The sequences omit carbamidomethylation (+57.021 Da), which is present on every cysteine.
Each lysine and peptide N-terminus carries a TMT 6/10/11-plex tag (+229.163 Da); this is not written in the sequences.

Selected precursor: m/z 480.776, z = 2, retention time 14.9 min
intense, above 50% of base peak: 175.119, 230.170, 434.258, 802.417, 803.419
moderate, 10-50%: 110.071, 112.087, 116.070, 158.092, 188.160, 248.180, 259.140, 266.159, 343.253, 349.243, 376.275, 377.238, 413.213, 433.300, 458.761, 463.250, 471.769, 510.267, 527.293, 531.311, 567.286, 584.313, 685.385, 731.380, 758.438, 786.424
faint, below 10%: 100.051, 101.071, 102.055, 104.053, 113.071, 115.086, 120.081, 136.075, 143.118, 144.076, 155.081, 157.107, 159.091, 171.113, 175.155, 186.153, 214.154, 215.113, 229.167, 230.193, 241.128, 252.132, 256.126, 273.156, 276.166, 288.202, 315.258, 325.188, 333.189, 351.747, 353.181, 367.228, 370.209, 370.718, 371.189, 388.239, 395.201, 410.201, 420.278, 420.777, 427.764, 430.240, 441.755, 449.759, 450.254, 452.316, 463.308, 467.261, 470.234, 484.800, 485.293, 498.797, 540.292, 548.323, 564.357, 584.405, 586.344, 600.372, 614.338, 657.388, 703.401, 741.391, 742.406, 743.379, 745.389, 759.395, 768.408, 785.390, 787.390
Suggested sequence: FGPPGTR (prob. 99%)
Theoretical neutral mass: 959.5392 Da
Intensity explained: 45%
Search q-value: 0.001
Residues whose order the peaks leave open: none
Peaks accounted for: imm. R-NH3 = 112.087 | imm. F = 120.081 | y1-H2O = 157.107 | y1-NH3 = 158.092 | y1 = 175.119 | intact tag = 230.170 | GPP internal = 252.132 | PGT internal = 256.126 | y2-NH3 = 259.140 | y2 = 276.166 | y3 = 333.189 | a1 = 349.243 | PPGT internal = 353.181 | b1 = 377.238 | y4-NH3 = 413.213 | y4 = 430.240 | b2 = 434.258 | precursor-H2O 2+ = 471.769 | y5-NH3 = 510.267 | y5 = 527.293 | b3 = 531.311 | y6-NH3 = 567.286 | y6 = 584.313 | a5 = 657.388 | b5 = 685.385

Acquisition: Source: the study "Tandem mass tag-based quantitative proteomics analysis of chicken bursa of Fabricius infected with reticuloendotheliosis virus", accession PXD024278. Sampled organism(s): Gallus gallus. Conditions of this sample: strain: specific-pathogen-free chicken; material: bursa of Fabricius; fraction: 5. The protein sample was treated with trypsin for digestion. Instrument: Q Exactive Plus (fragmentation by HCD).